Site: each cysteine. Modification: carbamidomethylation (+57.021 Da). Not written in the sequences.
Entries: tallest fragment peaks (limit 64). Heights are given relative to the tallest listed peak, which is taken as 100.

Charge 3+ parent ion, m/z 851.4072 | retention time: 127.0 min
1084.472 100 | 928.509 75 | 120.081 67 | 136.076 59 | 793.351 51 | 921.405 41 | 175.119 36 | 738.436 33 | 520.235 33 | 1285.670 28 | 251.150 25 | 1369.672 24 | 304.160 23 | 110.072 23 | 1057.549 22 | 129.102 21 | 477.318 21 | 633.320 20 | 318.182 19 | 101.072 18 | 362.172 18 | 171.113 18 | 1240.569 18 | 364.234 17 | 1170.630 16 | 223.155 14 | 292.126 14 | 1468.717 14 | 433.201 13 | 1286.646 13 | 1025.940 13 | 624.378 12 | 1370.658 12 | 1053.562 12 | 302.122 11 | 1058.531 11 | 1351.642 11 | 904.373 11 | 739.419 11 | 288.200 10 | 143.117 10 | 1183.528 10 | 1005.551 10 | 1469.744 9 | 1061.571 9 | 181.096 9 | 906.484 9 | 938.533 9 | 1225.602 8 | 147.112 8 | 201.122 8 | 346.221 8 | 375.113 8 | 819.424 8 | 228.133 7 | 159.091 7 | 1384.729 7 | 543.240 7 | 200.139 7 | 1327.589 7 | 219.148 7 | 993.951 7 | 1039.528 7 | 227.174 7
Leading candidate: HLLIFNLSDGDSGVYQCLSEER (prob. 99%)
PTMs: only the fixed ones
Molecular formula: C110H170N30O38S
Precursor error: -0.6 ppm
Intensity explained: 64%
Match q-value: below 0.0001
From protein: Semaphorin-4D (Sema4d, O09126)
Residues whose order the peaks leave open: H1-L2, L7-S8, G10-D11
Assignments: y1 +R = 175.12 | y2 +E = 304.16 | y3 +E = 433.20 | y4 +S = 520.24 | y5 +L = 633.32 | y6 +C = 793.35 | y7 +Q = 921.41 | y8 +Y = 1084.47 | y9 +V = 1183.53 | y10 +G = 1240.57 | y11 +S = 1327.59 | b2 +HL = 251.15 | b3 +L = 364.23 | b4 +I = 477.32 | b5 +F = 624.38 | b6 +N = 738.44 | b8 +LS = 938.53 | b9 +D = 1053.56 | b11 +GD = 1225.60 | b13 +SG = 1369.67 | y7-NH3 = 904.37 | b3-H2O = 346.22 | b13-H2O = 1351.64 | a2 = 223.16 | int. NL-CO = 200.14 | int. LS = 201.12 | int. LL = 227.17 | int. NL = 228.13 | int. YQ = 292.13 | int. SDGD = 375.11 | Imm-Q = 101.07 | Imm-H = 110.07 | Imm-F = 120.08 | Imm-Y = 136.08

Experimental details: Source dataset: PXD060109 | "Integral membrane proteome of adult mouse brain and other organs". Source species: Mus musculus. The sample: genotype: wild type; material: forebrain; extract: integral membrane fraction (carbonate-extracted); time: adult. Protease: trypsin.